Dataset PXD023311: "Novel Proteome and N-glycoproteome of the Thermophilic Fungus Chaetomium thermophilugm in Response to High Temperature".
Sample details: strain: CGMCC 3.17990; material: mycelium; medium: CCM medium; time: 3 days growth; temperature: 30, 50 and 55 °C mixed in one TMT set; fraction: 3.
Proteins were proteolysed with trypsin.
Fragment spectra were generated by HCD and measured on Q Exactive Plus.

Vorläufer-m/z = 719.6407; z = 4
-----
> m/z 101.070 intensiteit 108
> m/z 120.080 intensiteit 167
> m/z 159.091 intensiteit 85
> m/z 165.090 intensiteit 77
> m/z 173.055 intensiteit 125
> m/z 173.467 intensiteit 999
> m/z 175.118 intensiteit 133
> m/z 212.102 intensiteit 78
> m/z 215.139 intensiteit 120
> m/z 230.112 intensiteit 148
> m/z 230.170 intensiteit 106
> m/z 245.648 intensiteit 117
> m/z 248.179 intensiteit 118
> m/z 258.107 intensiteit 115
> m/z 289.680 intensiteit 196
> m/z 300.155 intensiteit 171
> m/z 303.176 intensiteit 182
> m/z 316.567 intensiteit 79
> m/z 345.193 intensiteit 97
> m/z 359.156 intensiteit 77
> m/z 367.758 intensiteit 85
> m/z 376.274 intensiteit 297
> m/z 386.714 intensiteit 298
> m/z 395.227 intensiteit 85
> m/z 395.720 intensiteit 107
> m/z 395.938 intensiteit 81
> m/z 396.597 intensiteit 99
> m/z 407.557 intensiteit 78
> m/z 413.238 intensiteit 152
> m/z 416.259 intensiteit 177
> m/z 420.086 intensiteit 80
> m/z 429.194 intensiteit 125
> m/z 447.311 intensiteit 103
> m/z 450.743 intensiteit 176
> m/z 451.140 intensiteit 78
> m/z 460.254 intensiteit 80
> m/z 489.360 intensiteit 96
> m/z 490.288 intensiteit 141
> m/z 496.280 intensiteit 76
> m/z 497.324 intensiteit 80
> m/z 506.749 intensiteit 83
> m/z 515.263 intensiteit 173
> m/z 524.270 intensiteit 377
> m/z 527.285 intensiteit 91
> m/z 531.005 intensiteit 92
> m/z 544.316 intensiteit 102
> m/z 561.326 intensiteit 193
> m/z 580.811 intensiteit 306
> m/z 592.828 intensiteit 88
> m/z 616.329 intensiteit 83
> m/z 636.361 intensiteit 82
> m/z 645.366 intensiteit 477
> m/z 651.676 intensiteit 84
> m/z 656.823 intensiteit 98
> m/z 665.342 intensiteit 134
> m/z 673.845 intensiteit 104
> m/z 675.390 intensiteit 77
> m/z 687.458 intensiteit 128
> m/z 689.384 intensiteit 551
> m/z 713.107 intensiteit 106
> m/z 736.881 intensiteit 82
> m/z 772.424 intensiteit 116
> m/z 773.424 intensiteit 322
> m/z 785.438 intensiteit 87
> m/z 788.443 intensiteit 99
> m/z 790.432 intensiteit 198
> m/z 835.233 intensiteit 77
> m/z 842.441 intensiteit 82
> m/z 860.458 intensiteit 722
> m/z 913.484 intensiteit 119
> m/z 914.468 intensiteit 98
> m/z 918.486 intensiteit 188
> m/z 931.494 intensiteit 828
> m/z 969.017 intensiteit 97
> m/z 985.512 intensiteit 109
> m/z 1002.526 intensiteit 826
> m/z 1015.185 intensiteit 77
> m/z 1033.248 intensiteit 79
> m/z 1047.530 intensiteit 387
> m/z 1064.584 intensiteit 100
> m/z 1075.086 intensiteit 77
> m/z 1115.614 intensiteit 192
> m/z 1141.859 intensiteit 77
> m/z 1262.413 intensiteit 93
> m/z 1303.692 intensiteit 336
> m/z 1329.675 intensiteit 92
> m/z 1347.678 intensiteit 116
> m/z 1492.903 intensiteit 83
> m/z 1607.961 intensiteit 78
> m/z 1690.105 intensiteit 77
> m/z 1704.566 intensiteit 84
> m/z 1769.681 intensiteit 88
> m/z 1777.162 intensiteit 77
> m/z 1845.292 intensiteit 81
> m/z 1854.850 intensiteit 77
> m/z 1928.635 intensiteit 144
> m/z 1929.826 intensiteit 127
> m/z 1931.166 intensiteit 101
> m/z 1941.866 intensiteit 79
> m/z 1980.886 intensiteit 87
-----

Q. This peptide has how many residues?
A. 24 amino acid residues.

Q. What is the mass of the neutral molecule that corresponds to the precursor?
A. From (m/z − 1.00728) × 4 we get 2874.534 Da.

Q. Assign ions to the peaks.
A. 101.07 = imm Q | 175.12 = y1 | 212.10 = internal QT-18 | 215.14 = internal TL | 230.11 = internal QT | 230.17 = intact tag | 258.11 = internal QE | 300.16 = internal LAD | 303.18 = y2 | 359.16 = internal TQE | 413.24 = internal LADI | 416.26 = y3 | 429.19 = internal ELAD | 490.29 = b2 | 497.32 = b3-64 | 544.32 = y4 | 561.33 = b3 | 645.37 = y5 | 689.38 = b4 | 772.42 = b5-18 | 773.42 = y6 | 790.43 = b5 | 842.44 = y7-18 | 860.46 = y7 | 913.48 = y8-18 | 914.47 = y8-17 | 918.49 = b6 | 931.49 = y8 | 985.51 = y9-17 | 1002.53 = y9 | 1047.53 = b7 | 1115.61 = y10 | 1303.69 = y12

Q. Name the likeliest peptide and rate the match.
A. [+229.1629]-LM[+15.9949]AQTQELADIISTLAASQTQLQR
Match confidence: 99%
Could also be: none found